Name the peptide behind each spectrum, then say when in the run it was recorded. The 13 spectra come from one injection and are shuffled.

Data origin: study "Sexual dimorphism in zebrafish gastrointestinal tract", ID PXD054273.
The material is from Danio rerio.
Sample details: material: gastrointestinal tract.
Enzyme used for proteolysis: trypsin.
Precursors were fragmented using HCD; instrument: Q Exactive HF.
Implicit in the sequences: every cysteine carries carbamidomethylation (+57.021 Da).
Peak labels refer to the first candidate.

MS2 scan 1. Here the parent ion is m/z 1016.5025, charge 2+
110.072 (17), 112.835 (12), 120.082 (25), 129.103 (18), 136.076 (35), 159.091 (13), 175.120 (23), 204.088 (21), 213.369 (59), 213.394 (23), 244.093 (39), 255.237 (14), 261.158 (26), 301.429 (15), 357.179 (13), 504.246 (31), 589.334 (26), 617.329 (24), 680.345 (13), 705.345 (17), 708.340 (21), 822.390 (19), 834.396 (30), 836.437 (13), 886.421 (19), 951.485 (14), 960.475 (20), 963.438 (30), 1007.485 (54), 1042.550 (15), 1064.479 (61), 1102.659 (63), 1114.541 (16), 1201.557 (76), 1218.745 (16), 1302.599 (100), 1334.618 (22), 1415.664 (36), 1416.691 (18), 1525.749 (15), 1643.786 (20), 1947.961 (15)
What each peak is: Imm-H (110.072), Imm-F (120.082), y1 (175.120), int QD (244.093), b2 (261.158), int QDL (357.179), b4 (504.246), a5 (589.334), b5 (617.329), y6 (705.345), y12^2 (708.340), y14^2 (822.390), y7 (834.396), y15^2 (886.421), b8-NH3 (951.485), y8 (963.438), prec-H2O^2 (1007.485), y9 (1064.479), y10 (1201.557), y11 (1302.599), y12 (1415.664), y14 (1643.786)
Ranking:
1. LFQDLLTHTEESSENIR (0.99)
Eluted at 65.7 min

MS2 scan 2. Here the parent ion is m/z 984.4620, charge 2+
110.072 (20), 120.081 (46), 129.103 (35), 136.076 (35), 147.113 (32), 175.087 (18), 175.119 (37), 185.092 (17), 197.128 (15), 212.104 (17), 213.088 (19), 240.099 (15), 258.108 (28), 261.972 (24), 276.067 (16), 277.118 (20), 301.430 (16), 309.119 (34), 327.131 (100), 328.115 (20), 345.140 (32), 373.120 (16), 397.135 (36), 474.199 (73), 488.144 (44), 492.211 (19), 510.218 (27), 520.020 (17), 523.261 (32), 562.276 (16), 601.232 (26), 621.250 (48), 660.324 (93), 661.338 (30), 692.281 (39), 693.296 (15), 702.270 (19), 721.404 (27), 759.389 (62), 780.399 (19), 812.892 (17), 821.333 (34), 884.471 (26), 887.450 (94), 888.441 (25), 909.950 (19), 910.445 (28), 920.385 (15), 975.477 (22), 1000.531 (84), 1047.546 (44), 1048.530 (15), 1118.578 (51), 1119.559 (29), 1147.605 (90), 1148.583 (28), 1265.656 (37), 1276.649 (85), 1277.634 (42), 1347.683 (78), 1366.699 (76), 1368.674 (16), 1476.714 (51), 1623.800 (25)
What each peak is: Imm-H (110.072), Imm-F (120.081), Imm-Y (136.076), y1 (175.119), b3-H2O (240.099), b3 (258.108), int FE (277.118), b4-H2O (327.131), b4 (345.140), b5-H2O (474.199), b5 (492.211), y4 (523.261), b6 (621.250), y5 (660.324), b7 (692.281), y6 (759.389), b8 (821.333), y7 (887.450), y8 (1000.531), y9 (1147.605), y10 (1276.649), y11 (1347.683), y12 (1476.714), y13 (1623.800)
Ranking:
1. [Acetyl]-AGSSFEAEFLQVHNAYR (0.99)
Eluted at 71.6 min

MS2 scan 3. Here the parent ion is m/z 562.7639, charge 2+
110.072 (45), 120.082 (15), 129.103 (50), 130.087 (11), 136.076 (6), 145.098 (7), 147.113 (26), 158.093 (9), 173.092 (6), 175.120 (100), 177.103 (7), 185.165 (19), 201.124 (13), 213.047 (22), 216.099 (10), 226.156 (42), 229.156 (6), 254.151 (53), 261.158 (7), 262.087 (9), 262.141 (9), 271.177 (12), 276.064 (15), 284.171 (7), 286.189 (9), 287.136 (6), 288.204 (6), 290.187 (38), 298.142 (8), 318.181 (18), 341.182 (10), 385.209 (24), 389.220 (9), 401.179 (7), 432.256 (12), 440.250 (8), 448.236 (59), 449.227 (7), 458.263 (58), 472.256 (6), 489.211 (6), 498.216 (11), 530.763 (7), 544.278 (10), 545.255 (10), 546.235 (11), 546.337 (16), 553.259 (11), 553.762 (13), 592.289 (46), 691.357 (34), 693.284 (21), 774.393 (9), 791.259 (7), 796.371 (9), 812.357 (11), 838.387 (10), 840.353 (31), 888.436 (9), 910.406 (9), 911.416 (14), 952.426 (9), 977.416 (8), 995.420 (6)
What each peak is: a2 (145.098), y1-NH3 (158.093), b2 (173.092), y1 (175.120), b3 (287.136), y4 (432.256), prec-CH4SO^2 (530.763), prec-H2O^2 (553.762), y5 (592.289), y6 (691.357), y7-CH4SO (774.393), y7 (838.387), y8-CH4SO (888.436)
Ranking:
1. ATNM[Oxidation]VCSAVR (0.99)
Eluted at 9.5 min

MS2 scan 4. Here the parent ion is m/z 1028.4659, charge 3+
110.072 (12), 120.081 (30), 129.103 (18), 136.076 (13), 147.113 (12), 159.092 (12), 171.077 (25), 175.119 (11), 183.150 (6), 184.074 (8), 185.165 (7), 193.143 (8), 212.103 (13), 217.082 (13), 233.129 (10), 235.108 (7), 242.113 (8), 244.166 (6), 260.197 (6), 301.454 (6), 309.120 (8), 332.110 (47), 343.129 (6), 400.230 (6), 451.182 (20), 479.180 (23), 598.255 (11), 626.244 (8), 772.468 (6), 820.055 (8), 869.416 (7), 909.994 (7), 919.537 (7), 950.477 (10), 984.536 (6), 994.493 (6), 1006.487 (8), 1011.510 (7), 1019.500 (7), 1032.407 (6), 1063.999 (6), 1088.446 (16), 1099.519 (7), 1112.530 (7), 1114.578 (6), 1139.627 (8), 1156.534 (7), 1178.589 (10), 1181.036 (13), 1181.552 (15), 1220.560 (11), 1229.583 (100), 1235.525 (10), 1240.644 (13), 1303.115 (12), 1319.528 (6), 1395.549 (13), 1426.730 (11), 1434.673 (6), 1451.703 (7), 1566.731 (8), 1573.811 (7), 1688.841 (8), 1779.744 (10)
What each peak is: Imm-H (110.072), Imm-F (120.081), y1-H2O (129.103), Imm-Y (136.076), y1 (147.113), Imm-W (159.092), b2 (217.082), int YA (235.108), y2 (260.197), b3 (332.110), a4 (451.182), b4 (479.180), a5 (598.255), b5 (626.244), y7 (772.468), y8 (919.537), y17^2 (1006.487), y18^2 (1063.999), y19^2 (1099.519), y10 (1139.627), y20^2 (1181.036), y21-H2O^2 (1220.560), y21^2 (1229.583), y22^2 (1303.115), b12 (1395.549), y12 (1426.730), y13 (1573.811), y14 (1688.841)
Ranking:
1. TDDFFPYADDAHDFWTGYFTSRPALK (0.99)
Eluted at 75.4 min

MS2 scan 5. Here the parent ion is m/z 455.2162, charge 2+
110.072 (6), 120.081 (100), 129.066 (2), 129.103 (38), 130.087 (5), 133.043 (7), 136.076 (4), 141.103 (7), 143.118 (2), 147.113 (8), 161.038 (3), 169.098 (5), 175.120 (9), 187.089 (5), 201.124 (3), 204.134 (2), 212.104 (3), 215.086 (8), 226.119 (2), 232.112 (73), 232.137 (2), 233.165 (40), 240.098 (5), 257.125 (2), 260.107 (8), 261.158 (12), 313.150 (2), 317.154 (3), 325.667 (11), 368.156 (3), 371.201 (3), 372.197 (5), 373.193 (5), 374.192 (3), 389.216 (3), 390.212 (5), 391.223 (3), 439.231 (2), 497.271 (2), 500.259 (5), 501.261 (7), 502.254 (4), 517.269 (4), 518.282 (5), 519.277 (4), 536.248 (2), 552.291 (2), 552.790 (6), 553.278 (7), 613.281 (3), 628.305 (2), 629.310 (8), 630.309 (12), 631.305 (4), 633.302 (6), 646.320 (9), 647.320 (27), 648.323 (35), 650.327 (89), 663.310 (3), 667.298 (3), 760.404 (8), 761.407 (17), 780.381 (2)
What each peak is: a1 (133.043), Imm-Y (136.076), y1 (175.120), a2 (232.112), b2 (260.107), int PNT (313.150), y5-NH3^2 (317.154), y5^2 (325.667), y3 (439.231), y4-NH3 (536.248), y4 (553.278), y5-NH3 (633.302), y5 (650.327)
Ranking:
1. CVPNTYR (0.85)
Eluted at 9.6 min

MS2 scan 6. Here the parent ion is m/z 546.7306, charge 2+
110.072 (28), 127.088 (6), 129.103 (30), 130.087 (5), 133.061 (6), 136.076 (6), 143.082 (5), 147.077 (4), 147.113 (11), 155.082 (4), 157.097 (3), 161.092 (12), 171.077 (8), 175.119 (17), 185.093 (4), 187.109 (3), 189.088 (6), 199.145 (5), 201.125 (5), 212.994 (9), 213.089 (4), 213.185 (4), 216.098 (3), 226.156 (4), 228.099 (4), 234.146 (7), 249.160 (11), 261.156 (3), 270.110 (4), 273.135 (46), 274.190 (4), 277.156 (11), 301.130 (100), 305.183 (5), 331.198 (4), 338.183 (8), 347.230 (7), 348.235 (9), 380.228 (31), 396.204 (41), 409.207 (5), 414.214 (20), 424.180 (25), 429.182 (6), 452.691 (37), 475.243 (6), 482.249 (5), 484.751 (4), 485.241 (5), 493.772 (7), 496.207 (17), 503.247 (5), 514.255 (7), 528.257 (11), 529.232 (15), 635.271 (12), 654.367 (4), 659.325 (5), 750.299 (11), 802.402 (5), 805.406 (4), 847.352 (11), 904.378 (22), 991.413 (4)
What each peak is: Imm-H (110.072), Imm-Y (136.076), a2 (161.092), b2-H2O (171.077), y1 (175.119), b2 (189.088), b3-H2O (228.099), int GPD (270.110), y2 (338.183), y6^2 (424.180), y7^2 (452.691), y3 (475.243), y8^2 (496.207), y4 (635.271), y5 (750.299), y6 (847.352), y7 (904.378), y8 (991.413)
Ranking:
1. TSGPDCHYR (0.99)
Eluted at 7.6 min

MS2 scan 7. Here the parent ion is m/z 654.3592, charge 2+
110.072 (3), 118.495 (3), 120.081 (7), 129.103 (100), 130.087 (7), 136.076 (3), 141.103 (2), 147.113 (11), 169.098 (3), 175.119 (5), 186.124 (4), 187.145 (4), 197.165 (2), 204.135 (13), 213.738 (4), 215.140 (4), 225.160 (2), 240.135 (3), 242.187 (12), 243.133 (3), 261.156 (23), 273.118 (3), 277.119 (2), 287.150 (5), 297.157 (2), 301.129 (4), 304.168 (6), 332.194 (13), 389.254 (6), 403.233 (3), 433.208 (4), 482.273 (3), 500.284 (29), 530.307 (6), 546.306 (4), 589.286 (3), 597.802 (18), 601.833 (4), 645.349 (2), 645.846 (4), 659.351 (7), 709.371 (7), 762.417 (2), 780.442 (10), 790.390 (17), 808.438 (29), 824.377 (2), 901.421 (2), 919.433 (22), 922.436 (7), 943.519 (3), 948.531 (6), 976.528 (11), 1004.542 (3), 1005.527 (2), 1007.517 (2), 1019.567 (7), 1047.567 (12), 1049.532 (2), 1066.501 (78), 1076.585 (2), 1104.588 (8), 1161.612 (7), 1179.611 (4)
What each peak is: Imm-F (120.081), y1-H2O (129.103), y1-NH3 (130.087), Imm-Y (136.076), y1 (147.113), y2-H2O (186.124), y2 (204.135), int PAA (240.135), y3 (261.156), b2-NH3 (287.150), int PAAG (297.157), y4 (332.194), y5 (403.233), y6 (500.284), b4 (546.306), prec-H2O^2 (645.349), prec-NH3^2 (645.846), b5 (709.371), y8 (762.417), a6 (780.442), b6 (808.438), a8 (948.531), b8 (976.528), y10 (1004.542), a9 (1019.567), b9 (1047.567), a10 (1076.585), b10 (1104.588), b11 (1161.612)
Ranking:
1. FRIEYVPAAGGK (0.99)
Eluted at 36.9 min

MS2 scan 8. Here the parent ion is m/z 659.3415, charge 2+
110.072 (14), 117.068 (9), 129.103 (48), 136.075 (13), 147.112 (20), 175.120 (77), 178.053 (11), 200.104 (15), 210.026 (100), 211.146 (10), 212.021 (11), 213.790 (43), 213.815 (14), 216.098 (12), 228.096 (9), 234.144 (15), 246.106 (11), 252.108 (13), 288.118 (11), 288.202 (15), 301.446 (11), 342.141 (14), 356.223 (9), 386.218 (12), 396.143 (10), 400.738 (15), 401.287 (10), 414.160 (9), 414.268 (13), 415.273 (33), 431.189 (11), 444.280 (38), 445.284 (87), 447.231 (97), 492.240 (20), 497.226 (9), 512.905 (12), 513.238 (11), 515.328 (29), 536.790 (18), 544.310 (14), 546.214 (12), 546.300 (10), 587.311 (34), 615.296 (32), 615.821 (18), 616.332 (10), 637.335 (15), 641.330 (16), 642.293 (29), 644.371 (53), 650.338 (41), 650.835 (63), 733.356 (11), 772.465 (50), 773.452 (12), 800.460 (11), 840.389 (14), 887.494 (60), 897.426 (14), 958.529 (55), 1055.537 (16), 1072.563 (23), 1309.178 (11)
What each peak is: a2 (117.068), y1 (175.120), int TN (216.098), b3-H2O (228.096), b3 (246.106), y2 (288.202), b4-H2O (342.141), y3 (401.287), b5-NH3 (414.160), b5 (431.189), y4 (515.328), y9^2 (536.790), b6 (546.214), y10^2 (587.311), y11^2 (615.821), y5 (644.371), prec-H2O^2 (650.338), prec-NH3^2 (650.835), y6 (772.465), y7 (887.494), y8 (958.529), y9-NH3 (1055.537), y9 (1072.563)
Ranking:
1. SGTNADKENLIR (0.99)
Eluted at 11.1 min

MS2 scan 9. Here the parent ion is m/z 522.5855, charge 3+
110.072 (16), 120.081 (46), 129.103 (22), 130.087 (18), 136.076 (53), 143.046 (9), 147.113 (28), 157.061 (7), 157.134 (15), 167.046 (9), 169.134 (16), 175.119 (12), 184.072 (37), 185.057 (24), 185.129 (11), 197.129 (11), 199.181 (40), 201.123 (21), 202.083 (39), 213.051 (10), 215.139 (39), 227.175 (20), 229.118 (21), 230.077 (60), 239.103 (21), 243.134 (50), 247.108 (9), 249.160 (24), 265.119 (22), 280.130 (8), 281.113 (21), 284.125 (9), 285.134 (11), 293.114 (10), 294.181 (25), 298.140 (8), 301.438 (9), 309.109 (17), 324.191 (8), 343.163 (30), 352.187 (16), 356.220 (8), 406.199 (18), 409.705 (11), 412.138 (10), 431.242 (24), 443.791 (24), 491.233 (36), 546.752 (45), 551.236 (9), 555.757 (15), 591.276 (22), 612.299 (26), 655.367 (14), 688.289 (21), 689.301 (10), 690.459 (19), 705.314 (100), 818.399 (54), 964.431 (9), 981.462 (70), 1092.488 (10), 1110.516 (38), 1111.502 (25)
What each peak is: Imm-H (110.072), Imm-F (120.081), y1-H2O (129.103), y1-NH3 (130.087), Imm-Y (136.076), y1 (147.113), int LL-CO (199.181), int DL-CO (201.123), a2 (202.083), b2-NH3 (213.051), int LE-CO (215.139), int LL (227.175), int DL (229.118), b2 (230.077), int LE (243.134), int EY-CO (265.119), int HF (285.134), int EY (293.114), y2 (294.181), b3 (343.163), int LLE (356.220), int LEY (406.199), y6^2 (409.705), int NCH (412.138), y3 (431.242), y7^2 (491.233), y8-H2O^2 (546.752), y8^2 (555.757), y4 (591.276), y9^2 (612.299), y5-NH3 (688.289), y5 (705.314), y6 (818.399), y7-NH3 (964.431), y7 (981.462), y8-H2O (1092.488), y8 (1110.516)
Ranking:
1. NDLLEYINCHFK (0.99)
Eluted at 71.3 min

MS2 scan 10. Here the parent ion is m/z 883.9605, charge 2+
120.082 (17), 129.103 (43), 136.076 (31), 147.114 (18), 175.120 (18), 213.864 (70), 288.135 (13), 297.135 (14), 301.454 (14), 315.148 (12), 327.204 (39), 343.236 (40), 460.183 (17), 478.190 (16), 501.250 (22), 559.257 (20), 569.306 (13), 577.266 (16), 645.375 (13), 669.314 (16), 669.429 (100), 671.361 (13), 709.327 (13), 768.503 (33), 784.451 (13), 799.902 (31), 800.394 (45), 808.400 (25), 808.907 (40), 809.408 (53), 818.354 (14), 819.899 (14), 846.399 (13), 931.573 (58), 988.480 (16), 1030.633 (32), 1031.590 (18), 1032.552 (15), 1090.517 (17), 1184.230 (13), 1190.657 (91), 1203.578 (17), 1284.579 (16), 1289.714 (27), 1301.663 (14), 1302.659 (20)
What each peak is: Imm-F (120.082), y1-H2O (129.103), Imm-Y (136.076), y1 (147.114), int PTK (327.204), y3 (343.236), b5-H2O (460.183), b5 (478.190), b6-H2O (559.257), b6 (577.266), y11^2 (645.375), y6 (669.429), y7 (768.503), b8-H2O (818.354), y8 (931.573), y9 (1030.633), y10 (1190.657), y11 (1289.714)
Ranking:
1. GDGTFVCVYVPTKPVK (0.99)
Eluted at 48.5 min

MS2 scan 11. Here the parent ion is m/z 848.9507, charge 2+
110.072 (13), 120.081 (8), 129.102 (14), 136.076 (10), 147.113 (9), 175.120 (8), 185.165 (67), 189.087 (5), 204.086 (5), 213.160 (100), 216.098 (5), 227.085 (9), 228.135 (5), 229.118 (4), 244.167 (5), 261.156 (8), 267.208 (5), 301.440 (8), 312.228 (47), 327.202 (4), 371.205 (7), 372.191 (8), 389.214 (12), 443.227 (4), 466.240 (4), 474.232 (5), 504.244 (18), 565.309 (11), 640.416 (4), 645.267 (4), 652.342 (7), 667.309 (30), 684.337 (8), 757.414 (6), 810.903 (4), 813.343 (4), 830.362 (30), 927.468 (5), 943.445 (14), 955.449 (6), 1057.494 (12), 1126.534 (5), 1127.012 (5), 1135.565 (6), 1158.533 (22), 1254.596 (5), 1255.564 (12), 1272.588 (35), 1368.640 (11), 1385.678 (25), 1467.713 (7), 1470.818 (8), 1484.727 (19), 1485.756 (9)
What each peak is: y1-H2O (129.102), Imm-Y (136.076), y1 (147.113), a2 (185.165), b2 (213.160), int NT (216.098), int LN (228.135), y2 (261.156), b3 (312.228), int VLN (327.202), y3-H2O (371.205), y3-NH3 (372.191), y3 (389.214), int LNTN (443.227), y4 (504.244), y5 (667.309), y11-H2O^2 (684.337), y6-NH3 (813.343), y6 (830.362), y7 (943.445), y8 (1057.494), y9 (1158.533), y10-H2O (1254.596), y10-NH3 (1255.564), y10 (1272.588), y11-NH3 (1368.640), y11 (1385.678), y12-NH3 (1467.713), y12 (1484.727)
Ranking:
1. VIVLNTNLYYDQNK (0.99)
Eluted at 59.4 min

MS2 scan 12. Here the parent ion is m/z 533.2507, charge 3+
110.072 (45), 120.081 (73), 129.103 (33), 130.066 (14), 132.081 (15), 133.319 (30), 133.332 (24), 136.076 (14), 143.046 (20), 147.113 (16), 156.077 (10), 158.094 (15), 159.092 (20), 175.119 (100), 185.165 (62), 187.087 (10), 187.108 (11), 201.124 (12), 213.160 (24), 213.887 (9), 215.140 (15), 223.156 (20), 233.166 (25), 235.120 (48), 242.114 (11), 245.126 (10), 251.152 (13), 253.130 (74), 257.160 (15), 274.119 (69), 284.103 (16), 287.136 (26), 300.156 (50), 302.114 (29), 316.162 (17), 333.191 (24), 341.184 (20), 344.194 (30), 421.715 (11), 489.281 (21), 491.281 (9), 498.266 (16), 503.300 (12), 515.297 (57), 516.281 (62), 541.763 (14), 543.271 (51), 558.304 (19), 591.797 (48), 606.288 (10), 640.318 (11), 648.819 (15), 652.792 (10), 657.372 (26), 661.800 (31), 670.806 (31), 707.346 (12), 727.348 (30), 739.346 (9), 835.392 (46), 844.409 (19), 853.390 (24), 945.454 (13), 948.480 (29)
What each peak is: Imm-H (110.072), y1-H2O (129.103), y1 (147.113), Imm-W (159.092), a2 (274.119), b2-H2O (284.103), b2 (302.114), y9^2 (543.271), y10^2 (591.797), y11^2 (648.819), y7 (835.392), y8 (948.480)
Ranking:
1. DWNPHISESDRNK (0.99)
Eluted at 15.0 min

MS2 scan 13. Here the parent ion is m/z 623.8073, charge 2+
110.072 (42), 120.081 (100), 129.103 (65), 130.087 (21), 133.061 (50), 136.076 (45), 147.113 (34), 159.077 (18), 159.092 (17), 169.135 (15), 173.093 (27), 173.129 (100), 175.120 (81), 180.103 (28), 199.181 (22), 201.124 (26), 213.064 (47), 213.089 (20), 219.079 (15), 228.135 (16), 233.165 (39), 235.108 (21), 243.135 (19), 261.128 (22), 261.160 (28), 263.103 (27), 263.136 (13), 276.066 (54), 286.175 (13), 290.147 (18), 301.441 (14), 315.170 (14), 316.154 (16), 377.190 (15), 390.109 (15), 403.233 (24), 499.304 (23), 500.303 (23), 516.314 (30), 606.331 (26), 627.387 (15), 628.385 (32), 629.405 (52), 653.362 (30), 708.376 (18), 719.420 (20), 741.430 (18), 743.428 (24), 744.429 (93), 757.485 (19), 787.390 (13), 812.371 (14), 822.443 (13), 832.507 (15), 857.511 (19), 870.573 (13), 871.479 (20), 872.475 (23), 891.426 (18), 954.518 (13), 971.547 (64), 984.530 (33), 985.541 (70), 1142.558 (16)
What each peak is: y1 (175.120), b2 (276.066), y2 (290.147), b3 (390.109), y3 (403.233), y4 (516.314), y5 (629.405), y6 (744.429), y7 (857.511), y8-NH3 (954.518), y8 (971.547)
Ranking:
1. DCNLDLLLDR (0.99)
Eluted at 67.6 min